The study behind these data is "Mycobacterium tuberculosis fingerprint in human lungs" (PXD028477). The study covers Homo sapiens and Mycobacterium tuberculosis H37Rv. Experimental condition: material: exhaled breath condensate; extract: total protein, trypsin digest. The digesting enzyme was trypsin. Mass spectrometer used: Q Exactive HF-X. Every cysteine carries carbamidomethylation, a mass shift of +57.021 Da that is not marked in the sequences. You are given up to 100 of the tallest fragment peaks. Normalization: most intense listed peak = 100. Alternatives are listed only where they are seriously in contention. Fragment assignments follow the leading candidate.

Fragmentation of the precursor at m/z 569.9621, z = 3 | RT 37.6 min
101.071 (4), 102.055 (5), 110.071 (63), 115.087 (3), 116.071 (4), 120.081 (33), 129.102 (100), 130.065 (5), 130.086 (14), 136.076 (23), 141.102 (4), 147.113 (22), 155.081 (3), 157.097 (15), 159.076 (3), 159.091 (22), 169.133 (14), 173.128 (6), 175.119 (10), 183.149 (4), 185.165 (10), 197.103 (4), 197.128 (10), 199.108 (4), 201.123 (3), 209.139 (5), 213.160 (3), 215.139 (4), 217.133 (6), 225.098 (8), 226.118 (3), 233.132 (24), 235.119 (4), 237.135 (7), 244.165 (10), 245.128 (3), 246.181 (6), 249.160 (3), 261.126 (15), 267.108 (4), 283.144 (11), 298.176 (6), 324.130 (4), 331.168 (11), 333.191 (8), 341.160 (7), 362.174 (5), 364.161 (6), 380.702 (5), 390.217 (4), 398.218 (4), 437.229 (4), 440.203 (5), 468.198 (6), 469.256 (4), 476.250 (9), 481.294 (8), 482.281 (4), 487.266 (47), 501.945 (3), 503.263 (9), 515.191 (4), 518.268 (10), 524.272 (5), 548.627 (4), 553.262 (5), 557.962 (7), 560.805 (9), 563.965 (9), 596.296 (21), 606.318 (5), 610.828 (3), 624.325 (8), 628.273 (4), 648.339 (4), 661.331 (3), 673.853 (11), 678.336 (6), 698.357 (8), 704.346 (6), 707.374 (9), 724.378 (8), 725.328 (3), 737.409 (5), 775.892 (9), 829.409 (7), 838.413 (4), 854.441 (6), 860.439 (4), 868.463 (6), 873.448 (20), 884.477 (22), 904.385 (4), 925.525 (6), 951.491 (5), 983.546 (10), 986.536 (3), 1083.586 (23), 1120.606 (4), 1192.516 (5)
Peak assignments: {"y1+": 147.113, "y2+": 333.191, "y3+": 390.217, "y4+": 487.266, "y5+": 624.325, "y6+": 737.409, "y7+": 884.477, "y8+": 983.546, "y9+": 1120.606, "y9++": 560.805, "y11++": 673.853, "y12++": 724.378, "b2+": 261.126, "b3+": 362.174, "b6+": 725.328, "y1-H2O+": 129.102, "y1-NH3+": 130.086, "y4-H2O+": 469.256, "b2-CH4SO+": 197.128, "b3-CH4SO+": 298.176, "b5-CH4SO+": 524.272, "b6-CH4SO+": 661.331, "a2+": 233.132, "precursor-CH4SO+++": 548.627, "precursor++": 854.441, "int PGW": 341.160, "int PEH": 364.161, "int FIH": 398.218, "Imm-E": 102.055, "Imm-H": 110.071, "Imm-F": 120.081, "Imm-W": 159.091}
Sequence: M(ox)LTPEHVFIHPGWK (confidence 99%)
Precursor mass error: +2.4 ppm
Explained intensity: 52%
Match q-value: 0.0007
Protein: Complement C1s subcomponent (C1S, P09871)
Location: 502-515
Measured neutral mass: 1706.864 Da
Residues the ladder does not order: M1-L2, P4-E5